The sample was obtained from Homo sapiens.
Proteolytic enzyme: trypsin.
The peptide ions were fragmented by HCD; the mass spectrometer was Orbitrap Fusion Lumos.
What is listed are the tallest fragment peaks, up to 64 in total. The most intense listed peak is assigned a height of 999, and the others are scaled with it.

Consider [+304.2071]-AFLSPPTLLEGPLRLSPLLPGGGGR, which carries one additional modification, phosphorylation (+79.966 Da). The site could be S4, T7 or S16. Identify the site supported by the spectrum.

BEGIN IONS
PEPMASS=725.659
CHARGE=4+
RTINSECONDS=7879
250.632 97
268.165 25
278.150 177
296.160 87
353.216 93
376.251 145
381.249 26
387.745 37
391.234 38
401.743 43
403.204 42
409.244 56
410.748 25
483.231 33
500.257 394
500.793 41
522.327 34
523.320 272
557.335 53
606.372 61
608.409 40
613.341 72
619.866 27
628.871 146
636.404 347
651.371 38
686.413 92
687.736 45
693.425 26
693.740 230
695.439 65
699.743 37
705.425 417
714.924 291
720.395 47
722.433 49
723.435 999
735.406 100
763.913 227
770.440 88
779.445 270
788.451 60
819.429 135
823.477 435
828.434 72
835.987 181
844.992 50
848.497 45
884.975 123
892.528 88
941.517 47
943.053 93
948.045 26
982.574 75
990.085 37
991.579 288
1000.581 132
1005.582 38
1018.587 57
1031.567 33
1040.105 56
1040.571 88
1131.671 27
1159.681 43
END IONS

site: S16 | peptide: [+304.2071]-AFLSPPTLLEGPLRLS[+79.9663]PLLPGGGGR. S16 fits y14++ at 735.406, y15++ at 763.913 and y17++ at 884.975; the alternative, T7, fails to. The assignment to S16 agrees with b4+ at 723.435, y15++ at 763.913 and y17++ at 884.975, while the assignment to S4 does not.

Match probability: 99%
Explained peaks: 250.63 y6++ | 268.17 int(GPL) | 278.15 int(PPT-H2O) | 296.16 int(PPT) | 376.25 b1+ | 381.25 int(LLPG) | 403.20 y5+ | 409.24 int(PPTL) | 483.23 y6-NH3+ | 500.26 y6+ | 522.33 int(PPTLL) | 523.32 b2+ | 608.41 a3+ | 613.34 y7+ | 636.40 b3+ | 651.37 int(PPTLLE) | 686.41 y14-H3PO4++ | 695.44 a4+ | 705.43 b4-H2O+ | 714.92 y15-H3PO4++ | 723.44 b4+ | 735.41 y14++ | 763.91 y15++ | 779.45 y16-H3PO4++ | 819.43 y16-H2O++ | 823.48 y9+ | 828.43 y16++ | 835.99 y17-H3PO4++ | 884.98 y17++ | 892.53 y18-H3PO4++ | 941.52 y18++ | 943.05 y19-H3PO4++ | 990.09 b16-H3PO4++ | 991.58 y20-H3PO4++ | 1000.58 b7-H2O+ | 1005.58 y11-H3PO4+ | 1018.59 b7+ | 1031.57 y20-H2O++ | 1040.11 y21-H3PO4++ | 1040.57 y20++ | 1131.67 b8+